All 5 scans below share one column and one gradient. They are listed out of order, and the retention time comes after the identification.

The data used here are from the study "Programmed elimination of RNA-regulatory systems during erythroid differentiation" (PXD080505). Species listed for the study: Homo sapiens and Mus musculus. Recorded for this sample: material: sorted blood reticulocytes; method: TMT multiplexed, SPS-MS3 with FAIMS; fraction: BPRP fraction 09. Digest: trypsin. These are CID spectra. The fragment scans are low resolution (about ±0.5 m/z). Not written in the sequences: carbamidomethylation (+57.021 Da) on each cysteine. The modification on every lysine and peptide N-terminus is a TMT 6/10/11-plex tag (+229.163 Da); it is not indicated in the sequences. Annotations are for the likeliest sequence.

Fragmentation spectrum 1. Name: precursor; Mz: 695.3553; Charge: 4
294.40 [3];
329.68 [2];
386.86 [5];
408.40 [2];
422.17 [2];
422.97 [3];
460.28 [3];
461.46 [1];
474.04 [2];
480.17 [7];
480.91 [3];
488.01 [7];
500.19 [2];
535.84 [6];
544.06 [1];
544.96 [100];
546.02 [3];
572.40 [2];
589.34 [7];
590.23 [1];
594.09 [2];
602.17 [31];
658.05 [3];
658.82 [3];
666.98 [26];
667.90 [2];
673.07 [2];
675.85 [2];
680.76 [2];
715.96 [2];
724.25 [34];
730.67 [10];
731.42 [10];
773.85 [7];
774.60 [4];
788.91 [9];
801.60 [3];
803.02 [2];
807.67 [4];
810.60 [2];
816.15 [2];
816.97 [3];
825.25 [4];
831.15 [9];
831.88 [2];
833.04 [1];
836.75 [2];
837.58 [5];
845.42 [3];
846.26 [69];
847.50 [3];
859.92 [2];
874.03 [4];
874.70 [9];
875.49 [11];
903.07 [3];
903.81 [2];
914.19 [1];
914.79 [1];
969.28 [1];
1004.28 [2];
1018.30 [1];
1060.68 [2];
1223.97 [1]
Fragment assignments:
y4 460.28
y5 +E 589.34
y11 2+ 666.98
y12 2+ +D 724.25
y15 2+ +LDE 903.07
y17 2+ +AM 1004.28
y19 3+ +AN 731.42
b1 2+ +K 294.40
b3 2+ +AN 386.86
b5 2+ +AM 488.01
b15 3+ 730.67
b18 3+ +ETA 831.15
y10 2+ or b7 2+ 602.17
b11 2+ or y14 2+ 846.26
y4 isotope 461.46
y5 isotope 590.23
Putative peptide: KANAMLDEDEDERVDETALR - 0.99
Eluted at 27.6 min

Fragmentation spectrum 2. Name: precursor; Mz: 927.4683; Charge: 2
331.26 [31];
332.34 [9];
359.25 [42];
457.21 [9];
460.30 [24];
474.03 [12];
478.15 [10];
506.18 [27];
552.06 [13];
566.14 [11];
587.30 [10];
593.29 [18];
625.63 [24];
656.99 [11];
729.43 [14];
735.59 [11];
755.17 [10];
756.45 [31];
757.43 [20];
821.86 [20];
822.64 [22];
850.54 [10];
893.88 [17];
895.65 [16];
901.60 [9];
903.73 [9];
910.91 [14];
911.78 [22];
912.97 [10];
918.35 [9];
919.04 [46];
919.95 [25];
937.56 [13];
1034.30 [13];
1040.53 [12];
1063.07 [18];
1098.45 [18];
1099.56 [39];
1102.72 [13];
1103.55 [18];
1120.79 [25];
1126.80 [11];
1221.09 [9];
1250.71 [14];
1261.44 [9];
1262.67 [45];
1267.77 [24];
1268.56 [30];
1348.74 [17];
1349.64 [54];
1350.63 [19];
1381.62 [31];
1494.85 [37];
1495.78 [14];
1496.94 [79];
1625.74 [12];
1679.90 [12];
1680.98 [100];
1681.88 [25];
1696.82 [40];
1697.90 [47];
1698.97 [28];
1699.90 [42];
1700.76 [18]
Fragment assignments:
y5 587.30
y9 1098.45
y10 +Y 1261.44
y11 +S 1348.74
b1 +E 359.25
b2 +F 506.18
b3 +S 593.29
b4 +Y 756.45
b8 1267.77
b12 1679.90
y4-NH3 457.21
b5-H2O 901.60
b7-NH3 1103.55
b8-NH3 1250.71
a1 331.26
a2 478.15
Putative peptide: EFSYYNSFLIADR - 0.99
Eluted at 75.3 min

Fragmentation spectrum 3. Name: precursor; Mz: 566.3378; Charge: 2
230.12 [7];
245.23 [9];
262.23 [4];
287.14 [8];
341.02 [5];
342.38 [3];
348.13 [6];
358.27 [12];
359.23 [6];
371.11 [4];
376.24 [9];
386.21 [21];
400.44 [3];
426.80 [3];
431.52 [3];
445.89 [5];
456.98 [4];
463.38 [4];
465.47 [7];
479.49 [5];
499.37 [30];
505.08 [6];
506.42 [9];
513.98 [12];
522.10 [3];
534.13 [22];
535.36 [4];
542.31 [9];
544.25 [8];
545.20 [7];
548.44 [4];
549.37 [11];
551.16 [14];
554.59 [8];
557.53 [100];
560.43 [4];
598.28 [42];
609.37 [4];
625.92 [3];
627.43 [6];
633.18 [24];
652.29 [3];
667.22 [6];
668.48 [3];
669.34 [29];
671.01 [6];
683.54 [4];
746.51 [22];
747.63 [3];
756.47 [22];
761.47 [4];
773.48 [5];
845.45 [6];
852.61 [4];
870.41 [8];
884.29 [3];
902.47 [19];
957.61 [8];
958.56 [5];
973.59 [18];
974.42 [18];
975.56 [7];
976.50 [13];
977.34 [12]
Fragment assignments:
y2 +SR 262.23
y3 +N 376.24
y5 +AS 534.13
y6 +V 633.18
y7 +L 746.51
y8 +V 845.45
b1 +G 287.14
b2 +V 386.21
b3 +L 499.37
b4 +V 598.28
b5 +A 669.34
b6 +S 756.47
b7 +N 870.41
b8 +S 957.61
y2-NH3 245.23
b7-H2O 852.61
a2 358.27
precursor-H2O 2+ 557.53
y7 isotope 747.63
b8 isotope 958.56
Putative peptide: GVLVASNSR - 0.99
Eluted at 12.2 min

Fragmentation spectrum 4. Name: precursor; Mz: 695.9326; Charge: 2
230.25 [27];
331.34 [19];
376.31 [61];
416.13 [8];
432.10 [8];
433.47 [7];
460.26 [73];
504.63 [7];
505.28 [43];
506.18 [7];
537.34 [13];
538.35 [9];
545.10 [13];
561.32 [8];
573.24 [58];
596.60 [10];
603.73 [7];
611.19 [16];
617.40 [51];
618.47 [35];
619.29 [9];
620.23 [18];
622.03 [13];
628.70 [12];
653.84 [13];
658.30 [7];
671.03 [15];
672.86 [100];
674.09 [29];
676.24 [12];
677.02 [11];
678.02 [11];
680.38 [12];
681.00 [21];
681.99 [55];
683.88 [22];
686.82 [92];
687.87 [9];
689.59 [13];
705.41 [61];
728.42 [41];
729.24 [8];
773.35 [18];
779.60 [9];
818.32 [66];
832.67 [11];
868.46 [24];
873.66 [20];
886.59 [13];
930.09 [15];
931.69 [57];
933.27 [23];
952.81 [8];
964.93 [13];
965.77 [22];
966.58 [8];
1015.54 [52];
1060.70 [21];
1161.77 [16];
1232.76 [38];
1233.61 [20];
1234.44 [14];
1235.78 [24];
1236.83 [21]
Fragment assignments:
y1 +K 376.31
y2 +E 505.28
y4 +SL 705.41
y5 +L 818.32
y6 +I 931.69
y7 +E 1060.70
b1 +T 331.34
b2 +E 460.26
b3 +I 573.24
b5 +LS 773.35
b6 +L 886.59
b7 +E 1015.54
b6-H2O 868.46
a2 432.10
a4 658.30
precursor-H2O 2+ 686.82
y2 isotope 506.18
Putative peptide: TEILSLEK - 0.99
Eluted at 56.6 min

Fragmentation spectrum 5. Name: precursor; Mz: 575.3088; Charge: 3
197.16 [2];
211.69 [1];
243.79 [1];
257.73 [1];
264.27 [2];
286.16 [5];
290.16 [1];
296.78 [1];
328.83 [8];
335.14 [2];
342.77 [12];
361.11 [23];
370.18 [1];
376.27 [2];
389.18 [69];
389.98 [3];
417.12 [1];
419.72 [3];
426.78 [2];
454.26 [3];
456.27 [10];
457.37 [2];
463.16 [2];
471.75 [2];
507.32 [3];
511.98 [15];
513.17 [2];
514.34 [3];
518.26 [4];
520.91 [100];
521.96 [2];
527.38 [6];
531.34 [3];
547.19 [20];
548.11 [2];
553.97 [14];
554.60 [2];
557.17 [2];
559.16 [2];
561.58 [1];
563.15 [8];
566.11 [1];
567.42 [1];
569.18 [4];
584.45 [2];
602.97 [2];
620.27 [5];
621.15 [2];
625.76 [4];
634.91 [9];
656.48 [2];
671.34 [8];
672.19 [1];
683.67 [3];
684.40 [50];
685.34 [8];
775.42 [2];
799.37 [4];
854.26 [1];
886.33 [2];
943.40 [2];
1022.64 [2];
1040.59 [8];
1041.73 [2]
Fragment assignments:
y4 456.27
y5 +Q 584.45
y6 +S 671.34
y7 +Q 799.37
y10 +PGS 1040.59
y10 2+ 520.91
b2 +M(ox)H 514.34
b3 2+ +G 286.16
b4 +L 684.40
b4 2+ 342.77
b6 2+ +PG 419.72
b8 2+ +SQ 527.38
b10 2+ +SQ 634.91
b13 2+ +PAL 775.42
y10-H2O 1022.64
y10-H2O 2+ 511.98
b7-H2O 2+ 454.26
b8-H2O 2+ 518.26
y4 isotope 457.37
y6 isotope 672.19
b4 isotope 685.34
y10 isotope 1041.73
Putative peptide: M(ox)HGLPGSQSQPALR - 0.99
Eluted at 11.2 min